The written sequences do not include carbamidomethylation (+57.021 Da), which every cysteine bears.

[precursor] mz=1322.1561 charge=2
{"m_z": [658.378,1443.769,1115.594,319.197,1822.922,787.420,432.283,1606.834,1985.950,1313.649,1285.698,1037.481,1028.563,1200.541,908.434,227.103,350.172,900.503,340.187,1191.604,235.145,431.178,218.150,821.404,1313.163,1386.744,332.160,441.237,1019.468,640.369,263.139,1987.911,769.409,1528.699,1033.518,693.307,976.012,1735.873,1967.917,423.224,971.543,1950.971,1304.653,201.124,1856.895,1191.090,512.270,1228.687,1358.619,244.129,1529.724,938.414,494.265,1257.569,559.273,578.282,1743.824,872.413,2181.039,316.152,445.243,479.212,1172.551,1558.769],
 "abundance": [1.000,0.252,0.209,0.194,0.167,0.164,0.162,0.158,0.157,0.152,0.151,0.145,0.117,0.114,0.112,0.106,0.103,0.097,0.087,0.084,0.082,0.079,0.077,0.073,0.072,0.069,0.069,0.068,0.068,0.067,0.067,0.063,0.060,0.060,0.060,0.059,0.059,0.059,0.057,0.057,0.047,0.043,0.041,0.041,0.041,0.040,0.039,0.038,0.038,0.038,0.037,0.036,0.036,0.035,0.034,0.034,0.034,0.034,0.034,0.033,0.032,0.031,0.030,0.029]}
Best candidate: VYSLDDKSEYGTGLSGALEPELTAK (prob. 99%)
PTMs: none
Elemental formula: C116H183N27O43
Monoisotopic mass: 2642.2963 Da
Share of listed intensity explained: 91%
Cleavages seen: 21 of 24
Protein: Branched-chain amino acid ABC transporter (FRAAL0725, Q0RSR2)
Protein's organism: Frankia alni
Residues whose order the peaks leave open: V1-Y2, P20-E21, A24-K25
Identified fragments: 201.124 [y(2)-NH3], 218.150 [y(2)], 227.103 [internal EP], 235.145 [a(2)], 244.129 [internal DK], 263.139 [b(2)], 316.152 [internal SLD], 319.197 [y(3)], 332.160 [b(3)-H2O], 340.187 [internal LEP], 350.172 [b(3)], 431.178 [internal SLDD], 432.283 [y(4)], 441.237 [internal PELT], 445.243 [b(4)-H2O], 479.212 [internal YSLD], 512.270 [internal PELTA], 578.282 [b(5)], 640.369 [y(6)-H2O], 658.378 [y(6)], 693.307 [b(6)], 769.409 [y(7)-H2O], 787.420 [y(7)], 821.404 [b(7)], 872.413 [b(17)++], 900.503 [y(8)], 908.434 [b(8)], 971.543 [y(9)], 976.012 [y(19)++], 1019.468 [b(9)-H2O], 1028.563 [y(10)], 1033.518 [y(20)++], 1037.481 [b(9)], 1115.594 [y(11)], 1172.551 [a(10)], 1191.090 [y(23)++], 1200.541 [b(10)], 1228.687 [y(12)], 1257.569 [b(11)], 1285.698 [y(13)], 1313.163 [precursor-H2O++], 1313.649 [precursor-NH3++], 1358.619 [b(12)], 1386.744 [y(14)], 1443.769 [y(15)], 1606.834 [y(16)], 1735.873 [y(17)], 1743.824 [b(17)], 1822.922 [y(18)], 1856.895 [b(18)], 1967.917 [b(19)-H2O], 1985.950 [b(19)], 2181.039 [y(21)]

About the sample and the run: The sample analysed here came from Frankia alni ACN14a. Recorded for this sample: strain: ACN14a. The peptides result from digestion with trypsin. Spectra from Q Exactive.